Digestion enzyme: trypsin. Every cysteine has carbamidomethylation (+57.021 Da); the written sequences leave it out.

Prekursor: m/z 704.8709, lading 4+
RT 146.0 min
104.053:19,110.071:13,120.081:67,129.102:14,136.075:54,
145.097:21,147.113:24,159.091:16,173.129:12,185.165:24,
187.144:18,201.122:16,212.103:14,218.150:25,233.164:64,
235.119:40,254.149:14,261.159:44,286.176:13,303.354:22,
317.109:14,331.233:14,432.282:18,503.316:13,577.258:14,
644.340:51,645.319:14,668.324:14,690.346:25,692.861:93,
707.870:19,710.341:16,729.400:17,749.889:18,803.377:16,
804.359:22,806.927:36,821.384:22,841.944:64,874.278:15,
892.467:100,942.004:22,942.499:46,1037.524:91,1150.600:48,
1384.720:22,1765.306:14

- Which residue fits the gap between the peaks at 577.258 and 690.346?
  Gap: 113.088 | Match: leucine or isoleucine (L/I) | Residue mass: 113.084

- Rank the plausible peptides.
  1. FLNDSLMLVTALNPHIGYENAATIAK: high

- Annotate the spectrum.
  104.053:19 [M immonium],110.071:13 [H immonium],120.081:67 [F immonium],129.102:14 [y1-H2O],136.075:54 [Y immonium],
145.097:21 [none],147.113:24 [y1],159.091:16 [none],173.129:12 [none],185.165:24 [none],
187.144:18 [none],201.122:16 [y2-NH3],212.103:14 [int. NP],218.150:25 [y2],233.164:64 [a2],
235.119:40 [int. PH],254.149:14 [none],261.159:44 [b2],286.176:13 [int. TAL],303.354:22 [none],
317.109:14 [int. NDS],331.233:14 [y3],432.282:18 [y4],503.316:13 [y5],577.258:14 [b5],
644.340:51 [y12++],645.319:14 [none],668.324:14 [none],690.346:25 [b6],692.861:93 [y13++],
707.870:19 [none],710.341:16 [none],729.400:17 [none],749.889:18 [y14++],803.377:16 [b7-H2O],
804.359:22 [b7-NH3],806.927:36 [none],821.384:22 [b7],841.944:64 [y16++],874.278:15 [none],
892.467:100 [y17++],942.004:22 [y18++],942.499:46 [y18++ isotope],1037.524:91 [y10],1150.600:48 [y11],
1384.720:22 [y13],1765.306:14 [none]

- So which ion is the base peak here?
  m/z 892.467 is assigned as y17++, that is, the last 17 residues (TALNPHIGYENAATIAK), charge 2+.